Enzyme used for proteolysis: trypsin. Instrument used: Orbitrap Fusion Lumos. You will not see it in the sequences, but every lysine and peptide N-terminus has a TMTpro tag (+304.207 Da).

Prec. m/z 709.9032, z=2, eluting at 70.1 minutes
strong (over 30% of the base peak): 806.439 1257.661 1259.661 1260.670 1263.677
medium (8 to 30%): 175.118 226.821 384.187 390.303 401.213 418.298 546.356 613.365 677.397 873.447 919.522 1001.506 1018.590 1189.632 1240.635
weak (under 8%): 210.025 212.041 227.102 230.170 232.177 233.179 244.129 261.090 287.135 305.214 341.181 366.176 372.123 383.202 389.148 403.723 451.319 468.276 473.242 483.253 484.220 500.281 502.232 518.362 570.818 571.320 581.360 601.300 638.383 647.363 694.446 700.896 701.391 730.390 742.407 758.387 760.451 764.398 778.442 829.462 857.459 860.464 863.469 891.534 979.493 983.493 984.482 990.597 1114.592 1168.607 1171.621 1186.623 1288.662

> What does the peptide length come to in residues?
9 amino acid residues.

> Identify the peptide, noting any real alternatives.
LQMELVPER (99%)

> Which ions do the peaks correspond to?
175.12: y1, 401.21: y3, 500.28: y4, 613.37: y5, 742.41: y6, 873.45: y7, 1001.51: y8, 418.30: b1, 546.36: b2, 677.40: b3, 806.44: b4, 919.52: b5, 1018.59: b6, 287.14: y2-NH3, 383.20: y3-H2O, 384.19: y3-NH3, 483.25: y4-NH3, 983.49: y8-H2O, 984.48: y8-NH3, 390.30: a1, 518.36: a2, 778.44: a4, 990.60: a6, 700.90: precursor-H2O++, 701.39: precursor-NH3++, 389.15: int. QME, 473.24: int. MELV, 502.23: int. QMEL, 305.21: intact tag

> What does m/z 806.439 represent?
At m/z 806.439 the ion is b4, which denotes the first 4 residues (LQME), charge 1+.

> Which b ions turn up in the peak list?
b1, b2, b3, b4, b5 and b6.